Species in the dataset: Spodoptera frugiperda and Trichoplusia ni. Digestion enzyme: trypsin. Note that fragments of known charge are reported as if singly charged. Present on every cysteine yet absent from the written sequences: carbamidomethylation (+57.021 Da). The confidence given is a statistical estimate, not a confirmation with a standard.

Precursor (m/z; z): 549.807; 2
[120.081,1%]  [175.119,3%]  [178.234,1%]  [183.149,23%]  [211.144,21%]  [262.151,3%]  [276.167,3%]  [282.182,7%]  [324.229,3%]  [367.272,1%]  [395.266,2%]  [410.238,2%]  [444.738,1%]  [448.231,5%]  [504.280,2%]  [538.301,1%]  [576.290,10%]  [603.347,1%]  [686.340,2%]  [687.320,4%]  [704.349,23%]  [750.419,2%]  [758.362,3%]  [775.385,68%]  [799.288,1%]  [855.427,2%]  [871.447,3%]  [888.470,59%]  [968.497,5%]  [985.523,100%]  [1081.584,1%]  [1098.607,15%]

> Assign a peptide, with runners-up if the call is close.
LPLAQQWSR (99%)

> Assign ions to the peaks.
985.523	y8+
775.385	y6+
888.470	y7+
183.149	a2+
704.349	y5+
211.144	b2+
1098.607	precursor+
576.290	y4+
282.182	int. PLA
448.231	y3+
968.497	y8-NH3+
687.320	y5-NH3+
324.229	b3+
758.362	y6-NH3+
175.119	y1+
262.151	y2+
871.447	y7-NH3+
410.238	int. PLAQ
395.266	b4+
686.340	y5-H2O+
444.738	y7++
538.301	int. PLAQQ
367.272	a4+

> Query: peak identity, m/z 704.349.
Identity of m/z 704.349: y5+ - the last 5 residues (QQWSR), charge 1+.